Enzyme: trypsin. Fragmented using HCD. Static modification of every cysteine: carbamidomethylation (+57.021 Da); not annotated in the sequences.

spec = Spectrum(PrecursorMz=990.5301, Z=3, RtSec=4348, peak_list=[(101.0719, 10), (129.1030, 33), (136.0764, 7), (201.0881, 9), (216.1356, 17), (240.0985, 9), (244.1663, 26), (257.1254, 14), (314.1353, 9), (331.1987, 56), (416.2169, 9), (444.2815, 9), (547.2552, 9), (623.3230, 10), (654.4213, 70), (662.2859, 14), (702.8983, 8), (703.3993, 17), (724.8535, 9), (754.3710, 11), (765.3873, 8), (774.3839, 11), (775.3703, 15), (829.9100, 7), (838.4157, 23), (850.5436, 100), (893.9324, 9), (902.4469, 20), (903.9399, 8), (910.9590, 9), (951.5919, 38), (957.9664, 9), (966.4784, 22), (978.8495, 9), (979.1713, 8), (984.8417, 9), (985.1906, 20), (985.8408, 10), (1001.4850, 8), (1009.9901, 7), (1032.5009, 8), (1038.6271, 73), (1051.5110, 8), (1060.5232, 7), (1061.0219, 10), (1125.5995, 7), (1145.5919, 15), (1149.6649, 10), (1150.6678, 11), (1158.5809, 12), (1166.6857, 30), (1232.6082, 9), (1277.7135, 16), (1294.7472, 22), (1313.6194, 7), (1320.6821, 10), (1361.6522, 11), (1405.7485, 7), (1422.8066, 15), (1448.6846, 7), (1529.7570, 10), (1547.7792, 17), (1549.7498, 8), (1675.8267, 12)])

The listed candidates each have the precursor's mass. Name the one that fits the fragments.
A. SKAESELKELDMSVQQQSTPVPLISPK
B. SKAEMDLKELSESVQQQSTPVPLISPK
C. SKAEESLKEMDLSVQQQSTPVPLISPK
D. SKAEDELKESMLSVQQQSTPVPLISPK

The answer is B, SKAEMDLKELSESVQQQSTPVPLISPK. Compare the matched b and y ions: 24 for A, 30 for B, 24 for C and 24 for D.

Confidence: high, 99%
Peak identities: 101.0719: immonium Q, 129.1030: y1-H2O, 201.0881: internal-AE, 216.1356: b2, 244.1663: y2, 257.1254: internal-QQ, 331.1987: y3, 416.2169: b4, 444.2815: y4, 547.2552: b5, 654.4213: y6, 662.2859: b6, 702.8983: y13-H2O(2+), 703.3993: y13-NH3(2+), 724.8535: b13(2+), 765.3873: b14-H2O(2+), 774.3839: b14(2+), 775.3703: b7, 829.9100: b15-NH3(2+), 838.4157: b15(2+), 850.5436: y8, 893.9324: b16-NH3(2+), 902.4469: b16(2+), 951.5919: y9, 957.9664: b17-NH3(2+), 966.4784: b17(2+), 984.8417: prec-NH3(3+), 1001.4850: b18-NH3(2+), 1009.9901: b18(2+), 1032.5009: b9, 1038.6271: y10, 1051.5110: b19-H2O(2+), 1060.5232: b19(2+), 1061.0219: b19(2+) iso1, 1145.5919: b10, 1149.6649: y11-NH3, 1150.6678: y11-NH3 iso1, 1158.5809: b21(2+), 1166.6857: y11, 1232.6082: b11, 1277.7135: y12-NH3, 1294.7472: y12, 1361.6522: b12, 1422.8066: y13, 1448.6846: b13, 1529.7570: b14-H2O, 1547.7792: b14, 1675.8267: b15